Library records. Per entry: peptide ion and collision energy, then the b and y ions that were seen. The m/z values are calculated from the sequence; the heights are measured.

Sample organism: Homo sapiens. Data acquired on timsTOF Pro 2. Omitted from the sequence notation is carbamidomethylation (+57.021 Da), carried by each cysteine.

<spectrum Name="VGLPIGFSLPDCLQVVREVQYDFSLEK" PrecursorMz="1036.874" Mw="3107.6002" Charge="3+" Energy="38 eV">
<m_z>276.155 480.318 515.248 537.340 623.340 684.408 771.440 884.524 901.430 1029.489 1040.567 1096.604 1113.049 1213.107 1286.641 1315.152 1371.694 1420.220</m_z>
<int>0.606 0.627 0.057 1.000 0.668 0.285 0.347 0.161 0.502 0.539 0.264 0.238 0.565 0.611 0.471 0.523 0.653 0.399</int>
<ann>"y2" "b5" "y8²⁺" "b6" "y5" "b7" "b8" "b9" "y7" "y8" "b19²⁺" "b11" "y18²⁺" "y20²⁺" "y21²⁺" "y22²⁺" "y23²⁺" "y24²⁺"</ann>
</spectrum>

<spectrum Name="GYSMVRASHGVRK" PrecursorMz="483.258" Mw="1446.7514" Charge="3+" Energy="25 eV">
<m_z>298.685 402.282 455.770 459.304 505.304 570.825 596.363 614.341 683.395 754.432</m_z>
<int>0.654 0.399 0.099 0.589 0.376 0.562 0.350 1.000 0.312 0.445</int>
<ann>"y5²⁺" "y3" "y8²⁺" "y4" "y9²⁺" "y10²⁺" "y5" "y11²⁺" "y6" "y7"</ann>
</spectrum>

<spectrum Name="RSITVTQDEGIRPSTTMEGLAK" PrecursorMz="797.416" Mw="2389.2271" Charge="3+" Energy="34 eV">
<m_z>658.388 680.866 901.474 937.466 937.475 1001.997 1030.507 1030.516 1034.519 1074.054 1087.050 1087.538</m_z>
<int>0.622 0.985 0.481 0.541 0.874 0.259 0.993 0.711 0.415 0.771 1.000 0.156</int>
<ann>"b6" "y13²⁺" "b8" "y9" "b17²⁺" "b18²⁺" "b19²⁺" "b9" "y10" "y20²⁺" "b20²⁺" "b10"</ann>
</spectrum>

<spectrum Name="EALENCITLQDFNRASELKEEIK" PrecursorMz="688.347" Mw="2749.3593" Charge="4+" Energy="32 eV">
<m_z>314.171 518.282 557.257 646.377 658.862 717.287 732.396 789.910 853.939 888.423 910.481 961.005 1017.547 1044.503</m_z>
<int>0.302 0.390 0.463 0.551 0.625 0.273 0.542 0.278 0.571 0.629 0.293 1.000 0.356 0.390</int>
<ann>"b3" "y4" "b5" "y5" "y11²⁺" "b6" "y12²⁺" "y13²⁺" "y14²⁺" "b15²⁺" "y15²⁺" "y16²⁺" "y17²⁺" "b9"</ann>
</spectrum>

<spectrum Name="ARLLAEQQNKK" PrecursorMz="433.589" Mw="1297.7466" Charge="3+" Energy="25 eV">
<m_z>341.230 389.251 454.314 512.780 517.309 525.351 645.368 654.393 774.410 782.452 910.510</m_z>
<int>0.772 0.605 1.000 0.054 0.287 0.575 0.401 0.413 0.437 0.467 0.509</int>
<ann>"b3" "y3" "b4" "b9²⁺" "y4" "b5" "y5" "b6" "y6" "b7" "b8"</ann>
</spectrum>

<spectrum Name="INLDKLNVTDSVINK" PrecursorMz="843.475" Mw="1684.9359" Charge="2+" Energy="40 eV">
<m_z>341.218 374.240 456.245 473.308 560.340 584.340 675.367 697.424 776.415 811.467 875.483 910.536 989.526 1011.583 1102.610 1126.610 1213.642 1230.705 1425.795</m_z>
<int>0.562 0.399 0.517 0.371 0.433 0.573 1.000 0.129 0.309 0.292 0.365 0.185 0.174 0.180 0.292 0.343 0.371 0.399 0.399</int>
<ann>"b3" "y3" "b4" "y4" "y5" "b5" "y6" "b6" "y7" "b7" "y8" "b8" "y9" "b9" "y10" "b10" "b11" "y11" "b13"</ann>
</spectrum>

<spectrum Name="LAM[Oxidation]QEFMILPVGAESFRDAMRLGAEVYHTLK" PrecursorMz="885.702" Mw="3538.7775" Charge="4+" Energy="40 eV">
<m_z>332.164 361.245 460.222 589.265 736.333 760.435 867.374 980.458 1093.542 1290.642</m_z>
<int>0.844 0.546 1.000 0.404 0.915 0.631 0.418 0.589 0.681 0.418</int>
<ann>"b3" "y3" "b4" "b5" "b6" "y6" "b7" "b8" "b9" "b23²⁺"</ann>
</spectrum>

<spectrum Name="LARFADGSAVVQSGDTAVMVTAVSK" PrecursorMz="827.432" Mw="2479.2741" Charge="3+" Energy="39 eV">
<m_z>333.213 409.711 445.230 494.764 505.298 544.298 559.335 604.366 633.324 651.844 674.362 697.353 735.407 737.868 746.887 818.416 823.910 834.475 889.453 905.512 988.499 988.521 1006.560 1039.023 1087.589 1121.587 1178.609 1215.648 1265.641 1393.699 1492.768 1646.813</m_z>
<int>0.419 0.797 0.872 0.777 0.838 0.723 0.777 0.128 0.817 0.223 0.608 0.797 0.318 0.764 0.933 0.284 0.595 0.797 0.521 0.642 0.459 1.000 0.142 0.453 0.108 0.838 0.514 0.432 0.574 0.446 0.297 0.365</int>
<ann>"y3" "b8²⁺" "b9²⁺" "b10²⁺" "y5" "b11²⁺" "b5" "y6" "y13²⁺" "b13²⁺" "b6" "y14²⁺" "y7" "b15²⁺" "y15²⁺" "b8" "b17²⁺" "y8" "b9" "y9" "b20²⁺" "b10" "y10" "b21²⁺" "b11" "y11" "y12" "b12" "y13" "y14" "y15" "b17"</ann>
</spectrum>

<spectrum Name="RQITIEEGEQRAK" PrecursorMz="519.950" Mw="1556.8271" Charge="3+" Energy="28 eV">
<m_z>398.251 409.212 473.733 499.299 502.310 612.383 631.352 688.374 741.425 817.416 946.459</m_z>
<int>0.324 0.627 1.000 0.676 0.423 0.549 0.563 0.514 0.570 0.331 0.599</int>
<ann>"b3" "y7²⁺" "y8²⁺" "b4" "y4" "b5" "y5" "y6" "b6" "y7" "y8"</ann>
</spectrum>

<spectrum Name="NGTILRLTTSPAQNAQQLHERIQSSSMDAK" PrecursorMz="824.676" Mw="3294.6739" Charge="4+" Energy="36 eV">
<m_z>218.150 386.203 435.264 529.304 551.249 561.782 613.349 626.304 677.378 694.833 734.399 751.375 768.473 769.918 815.404 833.947 853.372 869.520 879.434 914.952 970.568 971.974 1036.003 1057.600 1071.521 1087.569 1120.048 1122.557 1154.653 1214.088 1225.690 1353.749</m_z>
<int>0.570 0.556 0.348 0.705 0.377 0.435 0.386 0.459 1.000 0.614 0.116 0.459 0.353 0.372 0.430 0.353 0.420 0.227 0.536 0.440 0.048 0.227 0.188 0.348 0.319 0.391 0.768 0.565 0.357 0.188 0.348 0.043</int>
<ann>"y2" "b4" "b8²⁺" "b10²⁺" "y5" "y10²⁺" "b12²⁺" "y11²⁺" "b13²⁺" "y12²⁺" "b14²⁺" "y13²⁺" "b7" "b15²⁺" "y14²⁺" "b16²⁺" "y8" "b8" "y15²⁺" "y16²⁺" "b9" "y17²⁺" "y18²⁺" "b10" "y19²⁺" "b20²⁺" "y20²⁺" "y10" "b11" "y22²⁺" "b12" "b13"</ann>
</spectrum>

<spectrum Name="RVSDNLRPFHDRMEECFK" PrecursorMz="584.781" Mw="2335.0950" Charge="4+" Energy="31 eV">
<m_z>294.181 421.236 454.212 458.236 500.223 543.296 572.279 583.254 611.826 626.266 669.339 685.363 748.326 841.464 843.338 999.439 1040.970</m_z>
<int>0.569 0.424 0.193 1.000 0.606 0.282 0.420 0.204 0.320 0.349 0.509 0.193 0.416 0.186 0.264 0.349 0.398</int>
<ann>"y2" "b7²⁺" "y3" "b4" "y7²⁺" "b9²⁺" "b5" "y4" "b10²⁺" "y9²⁺" "b11²⁺" "b6" "y11²⁺" "b7" "y6" "y7" "y16²⁺"</ann>
</spectrum>

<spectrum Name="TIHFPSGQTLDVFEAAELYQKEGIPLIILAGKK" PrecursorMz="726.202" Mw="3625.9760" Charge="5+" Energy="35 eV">
<m_z>215.139 352.198 434.719 499.266 516.350 629.434 683.351 740.373 742.519 754.482 836.014 855.603 868.431 952.655 957.077 969.479 992.596 1028.114 1082.563 1092.635 1122.761 1166.170 1296.658</m_z>
<int>0.593 1.000 0.607 0.279 0.371 0.493 0.529 0.314 0.636 0.936 0.714 0.757 0.379 0.407 0.971 0.550 0.793 0.814 0.214 0.821 0.657 0.457 0.371</int>
<ann>"b2" "b3" "b8²⁺" "b4" "y5" "y6" "b6" "b7" "y7" "y14²⁺" "y15²⁺" "y8" "b8" "y9" "y17²⁺" "b9" "y18²⁺" "y19²⁺" "b10" "y20²⁺" "y11" "y21²⁺" "b12"</ann>
</spectrum>

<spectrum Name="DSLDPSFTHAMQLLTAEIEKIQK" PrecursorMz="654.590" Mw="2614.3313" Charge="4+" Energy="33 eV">
<m_z>275.171 316.150 431.177 479.782 516.350 528.230 530.306 601.761 645.393 758.477 772.939 808.458 887.520 927.511 958.557 1044.562 1059.604 1093.088 1150.601 1172.688 1413.831</m_z>
<int>0.328 0.454 0.535 0.396 0.667 0.316 1.000 0.483 0.466 0.983 0.489 0.419 0.563 0.126 0.764 0.471 0.805 0.540 0.201 0.253 0.328</int>
<ann>"y2" "b3" "b4" "y8²⁺" "y4" "b5" "y9²⁺" "b11²⁺" "y5" "y6" "y13²⁺" "y14²⁺" "y7" "y16²⁺" "y8" "y18²⁺" "y9" "y19²⁺" "y20²⁺" "y10" "y12"</ann>
</spectrum>

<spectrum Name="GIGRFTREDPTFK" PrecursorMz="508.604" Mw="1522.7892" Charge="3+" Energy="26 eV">
<m_z>294.181 384.235 395.229 492.282 497.254 516.765 565.291 607.309 615.815 632.352 689.349 1140.568</m_z>
<int>0.210 0.212 0.210 0.680 0.031 1.000 0.266 0.585 0.706 0.179 0.606 0.123</int>
<ann>"y2" "b4" "y3" "y4" "y8²⁺" "b9²⁺" "b10²⁺" "y5" "b11²⁺" "b6" "b12²⁺" "y9"</ann>
</spectrum>